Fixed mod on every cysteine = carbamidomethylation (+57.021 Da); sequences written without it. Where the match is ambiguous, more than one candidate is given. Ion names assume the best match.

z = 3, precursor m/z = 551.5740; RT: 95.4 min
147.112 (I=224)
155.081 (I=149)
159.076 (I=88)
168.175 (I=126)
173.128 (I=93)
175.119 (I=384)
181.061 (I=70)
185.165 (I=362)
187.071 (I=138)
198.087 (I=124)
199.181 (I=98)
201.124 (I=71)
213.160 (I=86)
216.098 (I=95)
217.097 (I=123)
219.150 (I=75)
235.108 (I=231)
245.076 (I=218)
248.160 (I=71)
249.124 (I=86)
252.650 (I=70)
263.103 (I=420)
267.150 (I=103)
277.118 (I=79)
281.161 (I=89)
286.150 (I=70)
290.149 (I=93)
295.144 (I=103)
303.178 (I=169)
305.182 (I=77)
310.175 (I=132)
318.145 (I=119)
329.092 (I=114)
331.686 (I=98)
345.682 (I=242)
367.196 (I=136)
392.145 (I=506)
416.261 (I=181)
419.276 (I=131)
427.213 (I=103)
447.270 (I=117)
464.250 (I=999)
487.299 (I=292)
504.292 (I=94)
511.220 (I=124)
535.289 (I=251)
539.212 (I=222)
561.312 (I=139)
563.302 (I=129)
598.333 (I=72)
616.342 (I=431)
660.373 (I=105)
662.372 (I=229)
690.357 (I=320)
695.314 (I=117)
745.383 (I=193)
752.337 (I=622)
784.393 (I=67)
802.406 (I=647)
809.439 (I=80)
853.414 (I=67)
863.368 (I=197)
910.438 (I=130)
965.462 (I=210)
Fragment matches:
147.112	y1
310.175	y2
367.196	y3
464.250	y4
535.289	y5
695.314	y6
752.337	y7
263.103	b2
392.145	b3
539.212	b4
863.368	y8-NH3
235.108	a2
511.220	a4
318.145	internal PGY
Call: FDEFFSQGCAPGYK [very strong]
Error: +1.5 ppm | Explained intensity: 36% | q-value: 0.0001 | Neutral mass: 1651.700 Da

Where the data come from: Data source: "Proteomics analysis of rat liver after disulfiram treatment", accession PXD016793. Derived from Rattus norvegicus. Experimental condition: strain: Sprague-Dawley; material: liver; treatment: disulfiram; dose: 100 mg/kg body weight; medium: standard diet; time: 12 weeks. The sample was digested using trypsin. Which instrument and fragmentation? Q Exactive and HCD.